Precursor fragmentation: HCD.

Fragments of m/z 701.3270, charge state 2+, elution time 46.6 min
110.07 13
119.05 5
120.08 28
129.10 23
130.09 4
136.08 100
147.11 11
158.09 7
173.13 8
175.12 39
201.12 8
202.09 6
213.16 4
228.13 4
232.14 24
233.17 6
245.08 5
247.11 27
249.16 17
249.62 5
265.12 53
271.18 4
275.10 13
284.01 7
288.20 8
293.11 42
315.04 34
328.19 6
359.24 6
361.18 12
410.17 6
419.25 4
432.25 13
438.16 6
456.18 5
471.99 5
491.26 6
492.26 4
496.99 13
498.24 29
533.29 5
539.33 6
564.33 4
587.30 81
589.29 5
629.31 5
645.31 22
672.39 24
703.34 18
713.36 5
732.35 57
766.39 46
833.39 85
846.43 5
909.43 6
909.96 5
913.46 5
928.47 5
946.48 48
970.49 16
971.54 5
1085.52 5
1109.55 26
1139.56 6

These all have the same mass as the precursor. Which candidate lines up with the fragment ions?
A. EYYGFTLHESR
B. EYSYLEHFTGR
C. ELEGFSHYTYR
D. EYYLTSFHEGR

EYYLTSFHEGR (D).

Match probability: 0.99
Labelled peaks: 110.07 (Imm-H), 120.08 (Imm-F), 136.08 (Imm-Y), 158.09 (y1-NH3), 175.12 (y1), 232.14 (y2), 265.12 (a2), 275.10 (b2-H2O), 293.11 (b2), 361.18 (y3), 438.16 (b3-H2O), 456.18 (b3), 498.24 (y4), 645.31 (y5), 732.35 (y6), 833.39 (y7), 928.47 (y8-H2O), 946.48 (y8), 1109.55 (y9)